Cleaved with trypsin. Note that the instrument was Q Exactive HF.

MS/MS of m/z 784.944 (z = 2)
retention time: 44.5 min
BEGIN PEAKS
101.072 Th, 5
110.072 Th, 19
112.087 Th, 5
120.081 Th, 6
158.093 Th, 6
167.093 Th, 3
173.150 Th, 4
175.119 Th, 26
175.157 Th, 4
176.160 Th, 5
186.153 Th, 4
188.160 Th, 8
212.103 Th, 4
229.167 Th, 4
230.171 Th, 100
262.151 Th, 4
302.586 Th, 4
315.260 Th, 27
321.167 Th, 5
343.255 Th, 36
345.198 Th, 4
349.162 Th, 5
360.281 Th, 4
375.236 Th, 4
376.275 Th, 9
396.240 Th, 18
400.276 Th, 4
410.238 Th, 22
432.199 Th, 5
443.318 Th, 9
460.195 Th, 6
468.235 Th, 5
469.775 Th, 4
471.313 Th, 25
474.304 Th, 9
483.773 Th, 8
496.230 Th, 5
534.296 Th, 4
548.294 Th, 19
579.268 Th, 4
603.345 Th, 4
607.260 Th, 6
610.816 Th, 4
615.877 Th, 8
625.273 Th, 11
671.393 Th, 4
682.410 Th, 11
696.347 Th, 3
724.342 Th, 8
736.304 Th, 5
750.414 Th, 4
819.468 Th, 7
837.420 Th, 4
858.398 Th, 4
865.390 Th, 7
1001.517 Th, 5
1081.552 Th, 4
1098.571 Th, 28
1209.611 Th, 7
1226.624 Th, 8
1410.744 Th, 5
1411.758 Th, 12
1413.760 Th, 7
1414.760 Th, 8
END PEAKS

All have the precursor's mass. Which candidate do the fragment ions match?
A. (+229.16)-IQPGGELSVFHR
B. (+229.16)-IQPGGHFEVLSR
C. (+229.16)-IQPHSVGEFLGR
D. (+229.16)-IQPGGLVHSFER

Option B.

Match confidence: confident
Ion assignments: {"y1 +R": 175.119, "y2 +S": 262.151, "y3 +L": 375.236, "y4 +V": 474.304, "y5 +E": 603.345, "y6 +F": 750.414, "y9 +GGH": 1001.517, "y10 +P": 1098.571, "y11 +Q": 1226.624, "b1 +(+229.16)-I": 343.255, "b2 +Q": 471.313, "b5 +PGG": 682.410, "b6 +H": 819.468, "b6++": 410.238, "b7++ +F": 483.773, "b8++ +E": 548.294, "y1-NH3": 158.093, "y10-NH3": 1081.552, "y11-NH3": 1209.611, "a1": 315.260, "a2": 443.318, "internal-PGG": 212.103, "internal-PGGH": 349.162, "internal-PGGHF": 496.230, "internal-PGGHFE": 625.273, "imm Q": 101.072, "imm H": 110.072, "imm R-NH3": 112.087, "imm F": 120.081, "cleaved tag": 230.171}